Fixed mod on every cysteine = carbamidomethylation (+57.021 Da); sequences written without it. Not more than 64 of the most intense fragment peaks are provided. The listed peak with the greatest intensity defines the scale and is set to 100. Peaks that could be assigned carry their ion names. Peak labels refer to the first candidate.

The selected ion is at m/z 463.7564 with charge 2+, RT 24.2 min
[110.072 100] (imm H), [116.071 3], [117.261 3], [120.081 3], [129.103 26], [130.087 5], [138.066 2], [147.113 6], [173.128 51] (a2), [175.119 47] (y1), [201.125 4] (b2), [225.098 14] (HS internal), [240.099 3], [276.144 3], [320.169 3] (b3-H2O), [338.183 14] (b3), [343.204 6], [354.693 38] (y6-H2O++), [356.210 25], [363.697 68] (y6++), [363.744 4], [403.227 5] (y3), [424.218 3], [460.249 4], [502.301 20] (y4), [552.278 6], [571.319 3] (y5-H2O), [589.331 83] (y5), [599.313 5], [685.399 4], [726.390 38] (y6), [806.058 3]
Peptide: TVHSVIDR
Confidence in the match: 99%
Close rivals: -
Modifications: none
Molecular formula: C39H67N13O13
Calculated monoisotopic mass: 925.4981 Da
Intensity explained: 81%
From protein: Polypeptide N-acetylgalactosaminyltransferase 11 (GALNT11, Q8NCW6)
Position in protein: 170-177
Order not shown by the fragments: T1-V2, I6-D7

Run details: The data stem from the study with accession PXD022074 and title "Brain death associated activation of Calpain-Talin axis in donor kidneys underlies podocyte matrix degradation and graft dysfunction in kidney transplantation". In terms of species, the sample is from Homo sapiens. Recorded for this sample: run type: fraction series; material: kidney cortex biopsy, pooled; fraction: gel slice 11. The protease used was trypsin. The instrument used was Q Exactive HF.